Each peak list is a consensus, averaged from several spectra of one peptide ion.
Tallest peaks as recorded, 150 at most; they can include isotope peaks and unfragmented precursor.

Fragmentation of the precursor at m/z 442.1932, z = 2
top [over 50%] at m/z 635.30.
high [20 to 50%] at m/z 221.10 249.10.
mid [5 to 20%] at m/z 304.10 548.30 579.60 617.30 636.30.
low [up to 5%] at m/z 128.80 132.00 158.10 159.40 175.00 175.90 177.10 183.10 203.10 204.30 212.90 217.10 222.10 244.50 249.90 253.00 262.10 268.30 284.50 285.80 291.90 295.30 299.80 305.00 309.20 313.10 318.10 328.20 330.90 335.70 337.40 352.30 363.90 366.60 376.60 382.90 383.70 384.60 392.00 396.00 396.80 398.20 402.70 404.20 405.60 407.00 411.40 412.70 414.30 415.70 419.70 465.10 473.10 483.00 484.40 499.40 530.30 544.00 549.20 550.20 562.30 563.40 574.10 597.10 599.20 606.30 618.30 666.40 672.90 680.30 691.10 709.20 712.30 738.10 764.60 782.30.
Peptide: TFSEDER
Estimated confidence: 0.99
Modified residues: none
Calculated monoisotopic mass: 882.3719 Da
Matched intensity: 82%
Cleavages seen: 4 of 6
Protein: Zuotin (zuo1, Q9Y7I8)
Organism: Schizosaccharomyces pombe
Marked peaks: a2 = 221.10; b2 = 249.10; y2 = 304.10; y4 = 548.30; y4 13C = 549.20; b5-18 = 562.30; b5-18 13C = 563.40; y5-18 = 617.30; y5-18 13C = 618.30; y5 = 635.30; y5 13C = 636.30; y6 = 782.30

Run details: Organism(s): Schizosaccharomyces pombe. Spectra were acquired by CID fragmentation. Fragment m/z values are accurate only to about 0.5.